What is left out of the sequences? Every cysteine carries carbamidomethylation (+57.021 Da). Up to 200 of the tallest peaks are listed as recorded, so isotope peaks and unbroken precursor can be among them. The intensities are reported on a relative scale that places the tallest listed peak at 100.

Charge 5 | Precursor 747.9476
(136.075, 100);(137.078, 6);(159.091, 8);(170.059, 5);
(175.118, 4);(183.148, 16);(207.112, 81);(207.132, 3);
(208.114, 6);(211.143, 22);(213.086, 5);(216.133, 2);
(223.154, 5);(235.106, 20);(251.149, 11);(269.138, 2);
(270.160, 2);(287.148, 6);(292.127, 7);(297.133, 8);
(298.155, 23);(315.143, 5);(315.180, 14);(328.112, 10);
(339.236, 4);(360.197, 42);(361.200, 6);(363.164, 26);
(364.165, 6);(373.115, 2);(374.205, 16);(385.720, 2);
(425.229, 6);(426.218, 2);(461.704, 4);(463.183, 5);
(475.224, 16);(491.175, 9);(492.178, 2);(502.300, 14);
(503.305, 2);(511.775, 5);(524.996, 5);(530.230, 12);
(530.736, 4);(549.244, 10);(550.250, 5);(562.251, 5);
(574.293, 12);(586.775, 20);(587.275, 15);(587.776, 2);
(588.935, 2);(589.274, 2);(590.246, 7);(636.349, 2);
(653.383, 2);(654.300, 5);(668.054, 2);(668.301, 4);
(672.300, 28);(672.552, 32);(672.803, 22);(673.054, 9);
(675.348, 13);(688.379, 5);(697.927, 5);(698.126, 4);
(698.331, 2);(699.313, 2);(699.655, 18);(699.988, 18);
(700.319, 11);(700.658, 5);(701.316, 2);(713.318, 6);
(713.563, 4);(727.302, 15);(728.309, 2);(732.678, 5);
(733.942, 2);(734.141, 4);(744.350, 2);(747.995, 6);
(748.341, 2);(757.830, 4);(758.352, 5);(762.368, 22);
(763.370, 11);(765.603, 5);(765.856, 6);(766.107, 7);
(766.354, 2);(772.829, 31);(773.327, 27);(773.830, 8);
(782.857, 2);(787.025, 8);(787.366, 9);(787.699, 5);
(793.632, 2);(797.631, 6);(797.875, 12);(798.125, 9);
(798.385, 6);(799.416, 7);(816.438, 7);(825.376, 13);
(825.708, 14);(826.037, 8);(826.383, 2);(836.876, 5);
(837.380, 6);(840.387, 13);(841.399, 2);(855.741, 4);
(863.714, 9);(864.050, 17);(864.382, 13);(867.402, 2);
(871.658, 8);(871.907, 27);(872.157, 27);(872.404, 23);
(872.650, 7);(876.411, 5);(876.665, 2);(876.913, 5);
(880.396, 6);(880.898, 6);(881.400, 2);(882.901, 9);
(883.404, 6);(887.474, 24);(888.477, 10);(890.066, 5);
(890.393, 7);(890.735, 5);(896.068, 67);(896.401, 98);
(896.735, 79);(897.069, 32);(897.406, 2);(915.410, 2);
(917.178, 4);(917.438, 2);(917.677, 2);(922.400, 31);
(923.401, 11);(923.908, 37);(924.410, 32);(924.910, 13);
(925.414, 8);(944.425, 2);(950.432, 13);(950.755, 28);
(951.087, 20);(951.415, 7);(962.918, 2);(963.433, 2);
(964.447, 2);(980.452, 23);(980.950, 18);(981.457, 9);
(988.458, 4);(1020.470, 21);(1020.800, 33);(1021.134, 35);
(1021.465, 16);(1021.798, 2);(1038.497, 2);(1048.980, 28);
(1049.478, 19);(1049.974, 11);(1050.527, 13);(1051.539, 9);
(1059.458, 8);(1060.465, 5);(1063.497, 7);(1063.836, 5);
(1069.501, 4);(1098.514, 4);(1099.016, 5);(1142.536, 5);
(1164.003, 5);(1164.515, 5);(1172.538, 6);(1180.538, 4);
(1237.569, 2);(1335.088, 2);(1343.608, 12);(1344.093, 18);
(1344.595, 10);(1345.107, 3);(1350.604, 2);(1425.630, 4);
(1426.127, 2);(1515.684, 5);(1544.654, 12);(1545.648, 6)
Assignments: 136.075 is immonium Y, 896.401 is y23^3+ isotope, 207.112 is a2, 896.735 is y23^3+ 2nd isotope, 896.068 is y23^3+, 360.197 is y3, 923.908 is y16^2+, 1021.134 is y26^3+ 2nd isotope, 1020.800 is y26^3+ isotope, 924.410 is y16^2+ isotope, 897.069 is y23^3+ 3rd isotope, 922.400 is y8, 772.829 is y13^2+, 1048.980 is y18^2+, 773.327 is y13^2+ isotope, 363.164 is b3, 887.474 is b7, 980.452 is y17^2+, 211.143 is PL internal, 762.368 is y7, 1020.470 is y26^3+, 586.775 is y10^2+, 235.106 is b2, 1049.478 is y18^2+ isotope, 699.988 is y18^3+ isotope, 980.950 is y17^2+ isotope, 699.655 is y18^3+, 864.050 is y22^3+ isotope, 183.148 is PL-28 internal, 1021.465 is y26^3+ 3rd isotope, 475.224 is y4, 374.205 is PLY internal, 727.302 is PDDYVH internal, 587.275 is y10^2+ isotope, 502.300 is KPLY internal, 315.180 is WK internal, 825.708 is y21^3+ isotope, 924.910 is y16^2+ 2nd isotope, 864.382 is y22^3+ 2nd isotope, 825.376 is y21^3+, 950.432 is y24^3+, 1050.527 is b8, 530.230 is y9^2+, 574.293 is y5, 1544.654 is y13, 1343.608 is y23^2+, 251.149 is HI internal, 763.370 is y7 isotope, 700.319 is y18^3+ 2nd isotope, 923.401 is y8 isotope, 1049.974 is y18^2+ 2nd isotope, 888.477 is b7 isotope, 328.112 is PDD internal, 549.244 is b4, 863.714 is y22^3+, 491.175 is YPDD internal, 981.457 is y17^2+ 2nd isotope, 787.366 is y20^3+ isotope, 1051.539 is b8 isotope, 1059.458 is y9, 826.037 is y21^3+ 2nd isotope, 925.414 is y16^2+ 3rd isotope, 159.091 is immonium W, 787.025 is y20^3+, 773.830 is y13^2+ 2nd isotope, 590.246 is PDDYV internal, 292.127 is YQ internal, 880.396 is y15^2+, 361.200 is y3 isotope, 137.078 is immonium Y isotope, 208.114 is a2 isotope, 287.148 is QW-28 internal, 1172.538 is y10, 1545.648 is y13 isotope, 364.165 is b3 isotope, 837.380 is y14^2+ isotope, 880.898 is y15^2+ isotope, 787.699 is y20^3+ 2nd isotope, 732.678 is y19^3+, 315.143 is QW internal, 1099.016 is y19^2+ isotope, 1060.465 is y9 isotope, 550.250 is b4 isotope, 836.876 is y14^2+, 223.154 is HI-28 internal, 213.086 is PD internal, 700.658 is y18^3+ 3rd isotope, 530.736 is y9^2+ isotope, 1098.514 is y19^2+, 461.704 is y8^2+, 339.236 is KPL internal, 175.118 is y1, 701.316 is PLYPDD internal, 1237.569 is y21^2+, 728.309 is PDDYVH internal isotope, 744.350 is precursor-18^5+, 503.305 is KPLY internal isotope, 881.400 is y15^2+ 2nd isotope, 373.115 is PCD internal, 587.776 is y10^2+ 2nd isotope, 492.178 is YPDD internal isotope, 1335.088 is y23-17^2+, 216.133 is SK internal
Best match: AYQWKPLYPDDYVHISSKPCDLHCSTVDGQR, probability 0.99
Modified residues: only the fixed ones
Calculated monoisotopic mass: 3734.7246 Da
Precursor error: -6.1 ppm
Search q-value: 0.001
Protein match: ADAMTS-like protein 2 (Adamtsl2, Q7TSK7)
Species: Mus musculus
Measured neutral mass: 3734.702 Da
Order not shown by the fragments: A1-Y2, P6-L7, P19-D21, S25-T26, G29-Q30

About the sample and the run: Sample: Mus musculus. Conditions of this sample: strain: HEK293T (expression host); material: purified recombinant ADAMTSL2-Myc-6xHis protein. The enzyme used for digestion was trypsin. MS/MS on Q Exactive, fragmentation by HCD.